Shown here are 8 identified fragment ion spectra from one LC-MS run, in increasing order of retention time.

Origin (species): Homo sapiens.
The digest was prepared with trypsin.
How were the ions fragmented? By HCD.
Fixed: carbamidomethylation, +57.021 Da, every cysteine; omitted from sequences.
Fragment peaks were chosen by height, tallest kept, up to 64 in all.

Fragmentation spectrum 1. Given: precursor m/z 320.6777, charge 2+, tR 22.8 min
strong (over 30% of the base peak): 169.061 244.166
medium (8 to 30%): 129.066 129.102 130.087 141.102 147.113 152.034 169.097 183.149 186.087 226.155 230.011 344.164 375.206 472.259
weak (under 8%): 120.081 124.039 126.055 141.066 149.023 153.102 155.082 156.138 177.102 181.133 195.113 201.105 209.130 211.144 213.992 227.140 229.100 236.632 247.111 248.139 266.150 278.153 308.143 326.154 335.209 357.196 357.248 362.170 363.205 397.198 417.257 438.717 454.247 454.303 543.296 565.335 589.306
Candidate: PAPPMK
Assignment confidence: 98%
PTMs: none
Calculated monoisotopic mass: 639.3414 Da
Source protein: Large ribosomal subunit protein mL52 (MRPL52, Q86TS9)
Organism: Homo sapiens
Annotated peaks: 141.102 a2, 129.102 y1-H2O, 472.259 y4, 375.206 y3, 147.113 y1, 169.097 b2, 130.087 y1-NH3, 326.154 internal PPM, 278.153 y2, 236.632 y4++, 363.205 b4, 543.296 y5, 266.150 b3, 454.247 y4-H2O, 335.209 a4, 357.196 y3-H2O, 248.139 b3-H2O

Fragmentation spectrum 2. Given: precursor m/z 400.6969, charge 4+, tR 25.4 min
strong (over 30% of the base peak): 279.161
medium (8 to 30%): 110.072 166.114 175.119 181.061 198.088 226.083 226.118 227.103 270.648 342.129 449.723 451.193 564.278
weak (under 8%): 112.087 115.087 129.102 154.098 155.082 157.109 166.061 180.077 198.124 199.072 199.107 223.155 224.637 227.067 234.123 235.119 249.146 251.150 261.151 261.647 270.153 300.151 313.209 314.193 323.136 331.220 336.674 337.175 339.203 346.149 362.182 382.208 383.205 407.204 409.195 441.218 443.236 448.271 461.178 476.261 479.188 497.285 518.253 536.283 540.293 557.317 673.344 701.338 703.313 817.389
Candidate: [Gln->pyro-Glu]-QDPQLHPEDPERR
Assignment confidence: 90%
PTMs: cyclisation to pyroglutamate on the N-terminus
Calculated monoisotopic mass: 1598.7437 Da
Source protein: Large ribosomal subunit protein bL28m (MRPL28, Q13084)
Organism: Homo sapiens
Annotated peaks: 279.161 y4++, 342.129 internal PED, 110.072 immonium H, 175.119 y1, 166.114 y2++, 449.723 y7++, 226.118 internal PQ, 270.648 y4-NH3++, 227.103 internal PE, 557.317 y4, 199.107 internal PE-CO, 339.203 internal PQL, 251.150 internal LH, 383.205 internal PER, 443.236 y3-NH3, 476.261 internal PQLH, 331.220 y2, 223.155 internal LH-CO, 479.188 internal HPED, 199.072 a2, 336.674 y5++, 112.087 immonium R-NH3, 314.193 y2-NH3, 540.293 y4-NH3, 300.151 y7+++, 235.119 internal HP, 227.067 b2, 270.153 y4-H2O++, 518.253 y8++, 313.209 y2-H2O, 157.109 y1-H2O, 198.124 internal PQ-CO

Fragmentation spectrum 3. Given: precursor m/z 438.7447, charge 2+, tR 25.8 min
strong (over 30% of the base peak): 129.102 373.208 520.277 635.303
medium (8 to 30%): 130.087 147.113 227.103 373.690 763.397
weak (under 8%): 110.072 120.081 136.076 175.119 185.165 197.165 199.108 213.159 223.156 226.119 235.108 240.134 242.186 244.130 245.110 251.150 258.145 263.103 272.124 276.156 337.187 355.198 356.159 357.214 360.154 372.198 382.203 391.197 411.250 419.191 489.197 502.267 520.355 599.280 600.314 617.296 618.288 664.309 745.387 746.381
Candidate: IKDFPEK
Assignment confidence: 99%
PTMs: none
Calculated monoisotopic mass: 875.4753 Da
Source protein: Large ribosomal subunit protein mL45 (MRPL45, Q9BRJ2)
Organism: Homo sapiens
Annotated peaks: 129.102 y1-H2O, 373.208 y3, 635.303 y5, 520.277 y4, 227.103 internal PE, 147.113 y1, 763.397 y6, 130.087 y1-NH3, 373.690 y6-NH3++, 199.108 internal PE-CO, 382.203 y6++, 355.198 y3-H2O, 258.145 y2-H2O, 617.296 y5-H2O, 502.267 y4-H2O, 242.186 b2, 120.081 immonium F, 276.156 y2, 357.214 b3, 745.387 y6-H2O, 391.197 internal KDF, 244.130 b4-NH3++, 360.154 internal DFP, 263.103 internal DF, 489.197 internal DFPE, 235.108 internal DF-CO

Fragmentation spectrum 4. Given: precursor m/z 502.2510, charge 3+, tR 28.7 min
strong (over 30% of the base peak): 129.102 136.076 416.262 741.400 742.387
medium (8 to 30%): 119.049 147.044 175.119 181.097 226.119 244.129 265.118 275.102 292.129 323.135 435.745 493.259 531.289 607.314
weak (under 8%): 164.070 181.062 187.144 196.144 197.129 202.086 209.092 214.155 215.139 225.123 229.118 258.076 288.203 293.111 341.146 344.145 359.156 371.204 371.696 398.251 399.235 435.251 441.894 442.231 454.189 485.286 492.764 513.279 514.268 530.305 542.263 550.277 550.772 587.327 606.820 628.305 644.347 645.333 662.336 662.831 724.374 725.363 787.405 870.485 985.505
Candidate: YQIDDKPNN[Deamidated]QIR
Assignment confidence: 90%
Alternative assignments: YQIDDKPN[Deamidated]NQIR (prob. 5%)
Localization is not certain.
PTMs: deamidation on N9
Calculated monoisotopic mass: 1503.7318 Da
Source protein: Large ribosomal subunit protein mL65 (MRPS30, Q9NP92)
Organism: Homo sapiens
Annotated peaks, taking the likeliest candidate: 136.076 immonium Y, 742.387 y6, 416.262 y3, 531.289 y4, 292.129 b2, 244.129 internal DK, 175.119 y1, 275.102 b2-NH3, 493.259 y8++, 607.314 y10++, 435.745 y7++, 645.333 y5, 550.772 y9++, 662.831 y11-NH3++, 725.363 y6-NH3, 371.696 y6++, 344.145 internal IDD, 398.251 y3-H2O, 288.203 y2, 359.156 internal DDK, 870.485 y7, 662.336 y11-H2O++, 229.118 internal ID, 513.279 y4-H2O, 399.235 y3-NH3, 985.505 y8, 628.305 y5-NH3, 542.263 y9-NH3++, 514.268 y4-NH3

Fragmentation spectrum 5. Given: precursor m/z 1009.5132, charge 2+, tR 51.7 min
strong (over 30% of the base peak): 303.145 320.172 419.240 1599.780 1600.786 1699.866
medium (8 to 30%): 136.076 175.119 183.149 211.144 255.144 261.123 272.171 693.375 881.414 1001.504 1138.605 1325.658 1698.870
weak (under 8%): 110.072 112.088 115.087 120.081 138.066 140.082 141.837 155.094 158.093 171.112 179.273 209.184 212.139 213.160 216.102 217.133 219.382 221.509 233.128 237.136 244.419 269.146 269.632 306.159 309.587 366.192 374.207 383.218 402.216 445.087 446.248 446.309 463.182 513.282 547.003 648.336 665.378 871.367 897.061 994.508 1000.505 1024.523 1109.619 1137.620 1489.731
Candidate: YRPLYPFSLPYSDFPR
Assignment confidence: 90%
PTMs: none
Calculated monoisotopic mass: 2017.0098 Da
Source protein: Large ribosomal subunit protein uL4m (MRPL4, Q9BYD3)
Organism: Homo sapiens
Annotated peaks: 419.240 y3, 1600.786 b13 isotope, 303.145 b2-NH3, 1599.780 b13, 1699.866 y14 isotope, 320.172 b2, 1698.870 y14, 1325.658 y11, 175.119 y1, 261.123 internal YP, 183.149 internal PL-CO, 255.144 y2-NH3, 211.144 internal PL, 272.171 y2, 881.414 y7, 693.375 b5, 136.076 immonium Y, 513.282 b4-NH3, 374.207 internal PLY, 1109.619 a9, 665.378 a5, 120.081 immonium F, 233.128 internal YP-CO, 1000.505 prec-H2O++, 1137.620 b9, 463.182 internal PYSD, 994.508 y8, 158.093 y1-NH3, 402.216 y3-NH3, 1024.523 b8, 112.088 immonium R-NH3

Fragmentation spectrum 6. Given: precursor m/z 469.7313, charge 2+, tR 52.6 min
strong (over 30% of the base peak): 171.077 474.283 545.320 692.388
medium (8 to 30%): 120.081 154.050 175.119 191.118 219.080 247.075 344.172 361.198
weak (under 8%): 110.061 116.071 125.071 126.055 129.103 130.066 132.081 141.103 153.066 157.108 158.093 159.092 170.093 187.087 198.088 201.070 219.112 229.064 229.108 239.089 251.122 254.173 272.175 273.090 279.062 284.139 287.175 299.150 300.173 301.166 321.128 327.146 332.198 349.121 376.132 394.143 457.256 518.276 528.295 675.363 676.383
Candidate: N[Deamidated]MFAIWR
Assignment confidence: 99%
PTMs: deamidation on N1
Calculated monoisotopic mass: 937.4480 Da
Source protein: Large ribosomal subunit protein uL16m (MRPL16, Q9NX20)
Organism: Homo sapiens
Annotated peaks: 692.388 y5, 545.320 y4, 474.283 y3, 120.081 immonium F, 219.080 a2, 175.119 y1, 344.172 y2-NH3, 361.198 y2, 247.075 b2, 191.118 internal FA-CO, 229.064 b2-H2O, 159.092 immonium W, 219.112 internal FA, 158.093 y1-NH3, 457.256 y3-NH3, 332.198 internal FAI, 675.363 y5-NH3, 300.173 internal IW, 528.295 y4-NH3, 394.143 b3, 272.175 internal IW-CO, 376.132 b3-H2O, 518.276 internal FAIW, 157.108 y1-H2O

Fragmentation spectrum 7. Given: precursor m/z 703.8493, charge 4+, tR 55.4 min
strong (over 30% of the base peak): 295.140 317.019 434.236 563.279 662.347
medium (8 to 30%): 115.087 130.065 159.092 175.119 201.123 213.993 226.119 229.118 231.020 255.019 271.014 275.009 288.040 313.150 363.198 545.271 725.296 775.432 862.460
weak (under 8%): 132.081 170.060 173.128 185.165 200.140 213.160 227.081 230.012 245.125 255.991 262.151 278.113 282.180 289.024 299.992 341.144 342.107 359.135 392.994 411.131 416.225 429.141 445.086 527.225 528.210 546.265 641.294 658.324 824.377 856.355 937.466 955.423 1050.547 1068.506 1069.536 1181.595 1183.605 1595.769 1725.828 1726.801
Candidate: WGDSVLLVDLTHEEMPQSIVEATSR
Assignment confidence: 90%
PTMs: none
Calculated monoisotopic mass: 2811.3749 Da
Source protein: Large ribosomal subunit protein uL4m (MRPL4, Q9BYD3)
Organism: Homo sapiens
Annotated peaks: 662.347 y6, 563.279 y5, 434.236 y4, 295.140 internal PQS-H2O, 226.119 internal PQ, 862.460 y8, 159.092 immonium W, 363.198 y3, 201.123 internal SI, 775.432 y7, 175.119 y1, 545.271 y5-H2O, 313.150 internal PQS, 229.118 internal DL, 173.128 internal SI-CO, 185.165 internal VL-CO, 262.151 y2, 359.135 b3, 1725.828 b15, 658.324 b6, 416.225 y4-H2O, 245.125 y2-NH3, 527.225 b5-H2O, 213.160 internal VL

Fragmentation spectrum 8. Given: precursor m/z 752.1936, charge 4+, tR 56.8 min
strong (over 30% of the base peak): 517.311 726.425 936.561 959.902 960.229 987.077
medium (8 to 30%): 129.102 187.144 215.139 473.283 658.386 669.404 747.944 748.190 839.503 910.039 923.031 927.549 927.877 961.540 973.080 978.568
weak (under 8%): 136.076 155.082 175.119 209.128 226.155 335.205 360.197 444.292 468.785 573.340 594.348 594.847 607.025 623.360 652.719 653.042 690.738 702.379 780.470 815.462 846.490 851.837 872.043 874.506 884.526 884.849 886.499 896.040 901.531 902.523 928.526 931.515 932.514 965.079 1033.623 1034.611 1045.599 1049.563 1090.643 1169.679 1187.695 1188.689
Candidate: KPEVGGVIRAIVRAGLAMPGPPLGPVLGQR
Assignment confidence: 99%
PTMs: none
Calculated monoisotopic mass: 3004.7484 Da
Source protein: Large ribosomal subunit protein uL11m (MRPL11, Q9Y3B7)
Organism: Homo sapiens
Annotated peaks: 960.229 y29+++ isotope, 987.077 b20++, 959.902 y29+++, 936.561 b9, 517.311 y10++, 726.425 y7, 669.404 y6, 927.877 y28+++ isotope, 748.190 prec-NH3++++ isotope, 910.039 b18++, 978.568 b20-NH3++, 747.944 prec-NH3++++, 839.503 y8, 473.283 y4, 927.549 y28+++, 658.386 b20+++, 884.526 y27+++, 226.155 b2, 594.847 y12++ isotope, 175.119 y1, 360.197 y3, 1033.623 y10, 1090.643 y11, 901.531 b18-NH3++, 690.738 b21+++, 594.348 y12++, 1188.689 y12 isotope, 468.785 b9++, 1187.695 y12, 155.082 internal PG, 780.470 b8, 209.128 b2-NH3, 607.025 b18+++, 335.205 y6++